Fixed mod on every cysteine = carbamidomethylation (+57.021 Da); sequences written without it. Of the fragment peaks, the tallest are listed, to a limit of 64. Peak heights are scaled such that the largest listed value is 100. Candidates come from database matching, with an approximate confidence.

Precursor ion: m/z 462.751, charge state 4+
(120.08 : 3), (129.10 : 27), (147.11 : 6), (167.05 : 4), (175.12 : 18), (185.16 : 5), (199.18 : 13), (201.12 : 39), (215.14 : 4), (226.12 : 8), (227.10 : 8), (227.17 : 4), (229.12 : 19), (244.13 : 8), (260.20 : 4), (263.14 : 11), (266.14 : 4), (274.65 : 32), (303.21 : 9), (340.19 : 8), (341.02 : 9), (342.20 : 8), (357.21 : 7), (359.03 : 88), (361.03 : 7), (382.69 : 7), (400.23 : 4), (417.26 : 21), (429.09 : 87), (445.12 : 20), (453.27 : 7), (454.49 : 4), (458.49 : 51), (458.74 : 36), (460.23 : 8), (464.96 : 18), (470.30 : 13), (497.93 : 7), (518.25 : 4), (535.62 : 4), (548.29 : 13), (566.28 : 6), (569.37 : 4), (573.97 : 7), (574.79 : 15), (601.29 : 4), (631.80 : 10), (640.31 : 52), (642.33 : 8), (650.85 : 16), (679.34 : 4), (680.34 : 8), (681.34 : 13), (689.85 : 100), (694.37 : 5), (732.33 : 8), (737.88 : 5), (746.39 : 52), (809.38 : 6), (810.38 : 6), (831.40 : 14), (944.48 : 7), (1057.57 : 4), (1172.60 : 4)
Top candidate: KDLIVMLRDTDMNKR 99%
Modified residues: none; Formula: C77H138N24O24S2; Matched intensity: 64%; Cleavages seen: 12 of 14; Observed mass: 1846.975 Da
Peak identities: 175.12 (y1), 199.18 (int(LI-CO)), 201.12 (int(DL-CO)), 226.12 (b2-H2O), 227.10 (b2-NH3), 227.17 (int(LI)), 229.12 (int(DL)), 244.13 (b2), 266.14 (y4-NH3²⁺), 274.65 (y4²⁺), 303.21 (y2), 340.19 (b3-NH3), 342.20 (int(DLI)), 357.21 (b3), 382.69 (y6²⁺), 400.23 (y3-NH3), 417.26 (y3), 453.27 (b4-NH3), 458.49 (precursor-NH3⁴⁺), 458.74 (precursor-NH3⁴⁺ M+1), 460.23 (y11³⁺), 470.30 (b4), 497.93 (y12³⁺), 518.25 (y8²⁺), 535.62 (y13³⁺), 548.29 (y4), 566.28 (y9-NH3²⁺), 569.37 (b5), 573.97 (y14³⁺), 574.79 (y9²⁺), 631.80 (y10-NH3²⁺), 640.31 (y10²⁺), 642.33 (b11-NH3²⁺), 650.85 (b11²⁺), 681.34 (y11-NH3²⁺), 689.85 (y11²⁺), 737.88 (y12-NH3²⁺), 746.39 (y12²⁺)

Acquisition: Organism of origin: Homo sapiens. The proteins underwent trypsin digestion. The peptide ions were fragmented by HCD.